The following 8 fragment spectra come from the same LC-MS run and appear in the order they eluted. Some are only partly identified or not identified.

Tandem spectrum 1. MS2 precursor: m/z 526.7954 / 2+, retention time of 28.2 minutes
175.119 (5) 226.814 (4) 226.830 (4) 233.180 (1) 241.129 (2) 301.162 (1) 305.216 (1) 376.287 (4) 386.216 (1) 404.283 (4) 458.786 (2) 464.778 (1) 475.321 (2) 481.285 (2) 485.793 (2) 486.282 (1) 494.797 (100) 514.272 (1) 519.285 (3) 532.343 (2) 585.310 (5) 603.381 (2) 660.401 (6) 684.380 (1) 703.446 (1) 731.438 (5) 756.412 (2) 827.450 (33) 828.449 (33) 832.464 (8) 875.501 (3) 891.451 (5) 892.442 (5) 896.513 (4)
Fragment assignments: 175.119 (y1) | 305.216 (intact tag) | 376.287 (a1) | 386.216 (y4-CH4SO) | 404.283 (b1) | 475.321 (b2) | 494.797 (precursor-CH4SO 2+) | 514.272 (y6-CH4SO) | 532.343 (b3) | 585.310 (y7-CH4SO) | 603.381 (b4) | 660.401 (b5) | 703.446 (a6) | 731.438 (b6)
Putative peptide: (tmtpro)-VAGAGAM(ox)R (90%)
Mass error: -0.6 ppm
Order taken from the database: none

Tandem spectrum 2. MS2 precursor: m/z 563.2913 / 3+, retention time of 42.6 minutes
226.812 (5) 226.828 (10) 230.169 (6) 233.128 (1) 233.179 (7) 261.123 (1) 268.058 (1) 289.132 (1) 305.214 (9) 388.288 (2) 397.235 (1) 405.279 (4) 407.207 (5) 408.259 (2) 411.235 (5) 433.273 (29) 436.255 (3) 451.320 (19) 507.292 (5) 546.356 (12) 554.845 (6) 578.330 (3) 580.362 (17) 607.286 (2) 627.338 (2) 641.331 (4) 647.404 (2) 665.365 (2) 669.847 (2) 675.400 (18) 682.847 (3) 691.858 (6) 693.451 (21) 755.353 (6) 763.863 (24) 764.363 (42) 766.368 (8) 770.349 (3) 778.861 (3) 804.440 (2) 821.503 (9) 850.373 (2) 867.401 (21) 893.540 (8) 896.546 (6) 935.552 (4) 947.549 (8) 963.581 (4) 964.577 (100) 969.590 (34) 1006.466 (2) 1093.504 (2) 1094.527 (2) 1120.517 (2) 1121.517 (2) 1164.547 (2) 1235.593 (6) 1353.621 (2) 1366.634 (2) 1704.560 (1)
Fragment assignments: 289.132 (y2-NH3) | 305.214 (intact tag) | 407.207 (y3) | 408.259 (a1) | 411.235 (b5 2+) | 436.255 (b1) | 507.292 (b2) | 578.330 (b3) | 607.286 (y5) | 641.331 (b9 2+) | 665.365 (b4) | 682.847 (b10-H2O 2+) | 691.858 (b10 2+) | 770.349 (y6) | 804.440 (b5-NH3) | 850.373 (y7-NH3) | 867.401 (y7) | 1093.504 (y9-NH3) | 1164.547 (y10-NH3) | 1235.593 (y11-NH3)
Putative peptide: (tmtpro)-MAASRPYAETMR (99%)
Mass error: +0.8 ppm
Order taken from the database: A8-E9, M11-R12

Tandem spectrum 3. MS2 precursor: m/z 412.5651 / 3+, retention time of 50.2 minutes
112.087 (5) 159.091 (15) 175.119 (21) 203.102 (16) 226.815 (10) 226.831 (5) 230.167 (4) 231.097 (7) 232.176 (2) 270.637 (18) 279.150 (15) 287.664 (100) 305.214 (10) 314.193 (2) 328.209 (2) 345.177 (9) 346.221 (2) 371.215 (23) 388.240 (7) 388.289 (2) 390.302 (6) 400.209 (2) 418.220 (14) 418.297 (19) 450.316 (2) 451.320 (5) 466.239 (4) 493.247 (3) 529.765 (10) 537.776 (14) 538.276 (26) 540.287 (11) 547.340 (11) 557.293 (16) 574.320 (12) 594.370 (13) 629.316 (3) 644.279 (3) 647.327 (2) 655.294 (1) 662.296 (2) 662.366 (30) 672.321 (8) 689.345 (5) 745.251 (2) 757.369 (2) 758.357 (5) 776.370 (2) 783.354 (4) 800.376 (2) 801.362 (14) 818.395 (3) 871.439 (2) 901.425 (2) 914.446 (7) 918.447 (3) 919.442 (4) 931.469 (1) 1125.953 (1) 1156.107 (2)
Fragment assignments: 112.087 (R-NH3 immonium) | 159.091 (W immonium) | 175.119 (y1) | 279.150 (y4-NH3 2+) | 287.664 (y4 2+) | 305.214 (intact tag) | 314.193 (y2-NH3) | 345.177 (y5 2+) | 371.215 (y3-NH3) | 388.240 (y3) | 390.302 (a1) | 400.209 (int. WGR) | 418.297 (b1) | 547.340 (b2) | 557.293 (y4-NH3) | 574.320 (y4) | 662.366 (b3) | 672.321 (y5-NH3) | 689.345 (y5) | 800.376 (y6-H2O) | 801.362 (y6-NH3) | 818.395 (y6)
Putative peptide: (tmtpro)-LEDWGRR (99%)
Mass error: -0.7 ppm
Order taken from the database: G5-R6

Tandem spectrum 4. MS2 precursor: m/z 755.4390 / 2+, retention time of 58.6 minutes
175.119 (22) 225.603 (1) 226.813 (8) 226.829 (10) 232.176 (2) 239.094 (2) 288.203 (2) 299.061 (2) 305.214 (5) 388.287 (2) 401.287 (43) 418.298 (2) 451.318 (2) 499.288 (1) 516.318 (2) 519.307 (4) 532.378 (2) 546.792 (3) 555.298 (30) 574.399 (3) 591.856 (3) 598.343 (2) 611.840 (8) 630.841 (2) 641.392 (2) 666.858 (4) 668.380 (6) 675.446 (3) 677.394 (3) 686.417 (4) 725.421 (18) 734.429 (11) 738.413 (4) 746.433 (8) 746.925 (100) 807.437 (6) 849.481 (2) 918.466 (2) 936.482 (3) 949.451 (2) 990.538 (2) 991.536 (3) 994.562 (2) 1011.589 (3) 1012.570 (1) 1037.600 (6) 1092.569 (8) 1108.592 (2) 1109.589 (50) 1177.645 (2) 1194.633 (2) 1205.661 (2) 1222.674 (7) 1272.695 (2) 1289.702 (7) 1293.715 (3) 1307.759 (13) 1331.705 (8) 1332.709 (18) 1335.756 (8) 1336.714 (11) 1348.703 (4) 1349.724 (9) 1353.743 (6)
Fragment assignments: 175.119 (y1) | 288.203 (y2) | 305.214 (intact tag) | 401.287 (y3) | 418.298 (b1) | 499.288 (y4-NH3) | 516.318 (y4) | 546.792 (y8 2+) | 555.298 (b6 2+) | 574.399 (b2) | 611.840 (b7 2+) | 668.380 (b8 2+) | 675.446 (a3) | 686.417 (b3-NH3) | 746.433 (precursor-H2O 2+) | 746.925 (precursor-NH3 2+) | 807.437 (y6) | 849.481 (b4-NH3) | 918.466 (y7-H2O) | 936.482 (y7) | 994.562 (b5) | 1092.569 (y8) | 1109.589 (b6) | 1222.674 (b7) | 1307.759 (a8) | 1335.756 (b8)
Putative peptide: (tmtpro)-LREYQDIIR (99%)
Mass error: -0.1 ppm
Order taken from the database: Y4-Q5

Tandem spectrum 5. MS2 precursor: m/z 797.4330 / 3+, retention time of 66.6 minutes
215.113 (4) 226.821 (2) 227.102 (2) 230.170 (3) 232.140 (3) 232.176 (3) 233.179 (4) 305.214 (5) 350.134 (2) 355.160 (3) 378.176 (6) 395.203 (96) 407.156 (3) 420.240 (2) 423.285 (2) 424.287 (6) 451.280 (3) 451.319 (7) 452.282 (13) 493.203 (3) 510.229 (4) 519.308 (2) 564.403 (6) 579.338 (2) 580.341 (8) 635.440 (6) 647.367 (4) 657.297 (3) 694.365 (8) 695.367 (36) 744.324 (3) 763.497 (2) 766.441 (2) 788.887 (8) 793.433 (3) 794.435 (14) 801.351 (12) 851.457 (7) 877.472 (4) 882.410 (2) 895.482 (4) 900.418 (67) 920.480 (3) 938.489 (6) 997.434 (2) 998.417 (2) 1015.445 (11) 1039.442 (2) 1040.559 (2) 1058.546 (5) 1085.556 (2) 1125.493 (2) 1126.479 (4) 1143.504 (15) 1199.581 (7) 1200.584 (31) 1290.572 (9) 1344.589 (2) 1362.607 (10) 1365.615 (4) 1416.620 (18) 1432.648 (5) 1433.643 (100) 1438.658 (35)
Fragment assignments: 305.214 (intact tag) | 420.240 (b1) | 451.319 (y1) | 519.308 (b2) | 564.403 (y2) | 635.440 (y3) | 647.367 (b3) | 763.497 (y4) | 766.441 (a4) | 794.435 (b4) | 877.472 (b5-H2O) | 895.482 (b5) | 1058.546 (b6)
Putative peptide: (tmtpro)-DVQFTYPEQSQQALK(tmtpro) (90%)
Mass error: -0.1 ppm
Order taken from the database: P7-Q11
Probably co-isolated: (tmtpro)-FQDVGSFDYGR/2 at m/z 797.89, with 232.140 (y2) | 395.203 (y3) | 510.229 (y4) | 580.341 (b2) | 657.297 (y5) | 695.367 (b3) | 744.324 (y6) | 801.351 (y7) | 851.457 (b5) | 900.418 (y8) | 938.489 (b6) | 1015.445 (y9) | 1085.556 (b7) | 1143.504 (y10) | 1200.584 (b8)

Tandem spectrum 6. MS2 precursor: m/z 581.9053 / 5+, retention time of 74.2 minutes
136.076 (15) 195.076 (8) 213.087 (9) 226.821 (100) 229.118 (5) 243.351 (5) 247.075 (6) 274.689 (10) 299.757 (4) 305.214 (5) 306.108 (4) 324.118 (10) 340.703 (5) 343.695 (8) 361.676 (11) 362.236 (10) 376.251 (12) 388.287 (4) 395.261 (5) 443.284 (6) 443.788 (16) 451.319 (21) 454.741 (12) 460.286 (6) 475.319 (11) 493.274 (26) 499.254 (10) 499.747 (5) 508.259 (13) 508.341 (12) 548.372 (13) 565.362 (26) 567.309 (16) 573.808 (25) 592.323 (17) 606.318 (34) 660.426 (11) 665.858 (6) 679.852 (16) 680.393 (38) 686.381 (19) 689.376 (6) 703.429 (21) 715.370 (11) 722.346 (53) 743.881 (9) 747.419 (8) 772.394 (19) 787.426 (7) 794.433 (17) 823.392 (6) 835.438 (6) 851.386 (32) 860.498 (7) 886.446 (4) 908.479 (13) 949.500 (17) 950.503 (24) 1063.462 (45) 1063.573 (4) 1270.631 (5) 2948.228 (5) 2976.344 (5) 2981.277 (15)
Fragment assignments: 136.076 (Y immonium) | 305.214 (intact tag) | 343.695 (y6 2+) | 460.286 (y4) | 499.254 (b7-H2O 2+) | 499.747 (b7-NH3 2+) | 508.259 (b7 2+) | 606.318 (b9 2+) | 679.852 (b10 2+) | 686.381 (y6) | 715.370 (b11 2+) | 743.881 (b12 2+) | 772.394 (b4) | 787.426 (y7) | 886.446 (b15 2+)
Putative peptide: (tmtpro)-NHDTGVSPVFAGGVEYAITPEIATR (90%)
Mass error: -1.4 ppm
Order taken from the database: N1-T4, G5-S7, P8-V9, G13-E15, Y16-I18, P20-E21, I22-R25

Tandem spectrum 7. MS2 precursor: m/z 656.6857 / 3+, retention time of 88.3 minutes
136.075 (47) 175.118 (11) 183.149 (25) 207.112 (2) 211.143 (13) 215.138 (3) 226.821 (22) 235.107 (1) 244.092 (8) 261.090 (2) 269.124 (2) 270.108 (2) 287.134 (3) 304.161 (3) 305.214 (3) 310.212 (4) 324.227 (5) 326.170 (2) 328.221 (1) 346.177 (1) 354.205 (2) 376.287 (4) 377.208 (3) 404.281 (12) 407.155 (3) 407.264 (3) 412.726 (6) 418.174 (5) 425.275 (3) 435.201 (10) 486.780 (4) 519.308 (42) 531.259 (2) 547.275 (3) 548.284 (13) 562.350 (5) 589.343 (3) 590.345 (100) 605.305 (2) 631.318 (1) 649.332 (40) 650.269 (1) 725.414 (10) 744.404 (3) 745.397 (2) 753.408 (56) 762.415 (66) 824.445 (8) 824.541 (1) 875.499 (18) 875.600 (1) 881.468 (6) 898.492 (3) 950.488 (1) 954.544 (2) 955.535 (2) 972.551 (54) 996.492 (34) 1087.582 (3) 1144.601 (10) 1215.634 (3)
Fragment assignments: 136.075 (Y immonium) | 175.118 (y1) | 183.149 (int. PI-CO) | 207.112 (int. AY-CO) | 211.143 (int. PI) | 215.138 (int. LT) | 235.107 (int. AY) | 244.092 (int. AGD) | 261.090 (int. ME) | 270.108 (int. GDP) | 287.134 (y2-NH3) | 304.161 (y2) | 305.214 (intact tag) | 310.212 (int. ILT-H2O) | 324.227 (int. PIL) | 326.170 (int. DPI) | 328.221 (int. ILT) | 346.177 (int. TLM) | 376.287 (a1) | 404.281 (b1) | 407.155 (int. YAGD) | 418.174 (y3-NH3) | 425.275 (int. PILT) | 435.201 (y3) | 486.780 (y8 2+) | 519.308 (b2) | 531.259 (y4-NH3) | 548.284 (y4) | 562.350 (a3) | 590.345 (b3) | 631.318 (y5-H2O) | 649.332 (y5) | 725.414 (a4) | 744.404 (y6-H2O) | 753.408 (b4) | 762.415 (y6) | 824.445 (b5) | 875.499 (y7) | 881.468 (b6) | 954.544 (y8-H2O) | 972.551 (y8) | 996.492 (b7) | 1087.582 (y9) | 1144.601 (y10) | 1215.634 (y11)
Putative peptide: (tmtpro)-VDAYAGDPILTLMER (99%)
Mass error: -0.3 ppm
Order taken from the database: none

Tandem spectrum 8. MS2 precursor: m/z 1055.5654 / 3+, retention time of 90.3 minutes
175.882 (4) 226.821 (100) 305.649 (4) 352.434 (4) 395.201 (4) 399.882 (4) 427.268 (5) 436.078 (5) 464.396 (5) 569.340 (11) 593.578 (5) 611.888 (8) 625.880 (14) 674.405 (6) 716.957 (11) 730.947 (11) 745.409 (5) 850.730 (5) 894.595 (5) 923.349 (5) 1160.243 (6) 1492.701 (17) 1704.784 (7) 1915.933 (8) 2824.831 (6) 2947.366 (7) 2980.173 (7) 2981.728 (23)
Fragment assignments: 569.340 (b5 2+) | 625.880 (b6 2+) | 674.405 (b7 2+) | 730.947 (b8 2+) | 1492.701 (y13) | 1704.784 (y15)
Putative peptide: (tmtpro)-ADVDK(tmtpro)LPIPDPEDELGYVMNAVR (60%); alternatively anything else (40%)

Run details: Enzyme used for proteolysis: trypsin. MS used: Orbitrap Fusion Lumos.